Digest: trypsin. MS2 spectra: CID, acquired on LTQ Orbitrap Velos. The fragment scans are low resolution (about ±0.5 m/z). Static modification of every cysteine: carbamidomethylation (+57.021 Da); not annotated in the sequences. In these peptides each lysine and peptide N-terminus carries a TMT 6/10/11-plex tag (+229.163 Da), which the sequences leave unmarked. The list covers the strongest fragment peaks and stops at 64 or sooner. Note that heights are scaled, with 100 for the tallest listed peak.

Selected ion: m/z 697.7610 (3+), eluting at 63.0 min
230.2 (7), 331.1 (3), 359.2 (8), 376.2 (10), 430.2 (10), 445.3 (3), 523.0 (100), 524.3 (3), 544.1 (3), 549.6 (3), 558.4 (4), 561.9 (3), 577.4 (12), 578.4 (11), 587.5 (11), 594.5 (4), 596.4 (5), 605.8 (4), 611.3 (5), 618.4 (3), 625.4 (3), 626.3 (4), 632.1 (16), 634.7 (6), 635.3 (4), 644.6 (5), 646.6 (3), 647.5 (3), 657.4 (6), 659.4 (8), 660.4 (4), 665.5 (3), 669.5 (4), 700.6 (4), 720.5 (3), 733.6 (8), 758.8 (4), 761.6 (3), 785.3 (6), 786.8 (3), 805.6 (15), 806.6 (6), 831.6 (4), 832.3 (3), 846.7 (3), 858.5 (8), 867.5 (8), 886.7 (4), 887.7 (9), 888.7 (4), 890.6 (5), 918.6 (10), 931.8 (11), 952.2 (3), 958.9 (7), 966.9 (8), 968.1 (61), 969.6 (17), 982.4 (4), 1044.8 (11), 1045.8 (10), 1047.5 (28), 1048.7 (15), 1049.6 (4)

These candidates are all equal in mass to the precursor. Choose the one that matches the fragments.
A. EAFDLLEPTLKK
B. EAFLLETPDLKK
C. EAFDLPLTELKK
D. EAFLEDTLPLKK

Answer A: EAFDLLEPTLKK.

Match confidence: confident, 99%
Peak assignments: 376.2 = y1; 733.6 = y2; 846.7 = y3; 1044.8 = y5; 523.0 = y5^2; 587.5 = y6^2; 700.6 = y8^2; 831.6 = y10^2; 867.5 = y11^2; 359.2 = b1; 430.2 = b2; 577.4 = b3; 805.6 = b5; 918.6 = b6; 1047.5 = b7; 806.6 = b5 M+1; 1048.7 = b7 M+1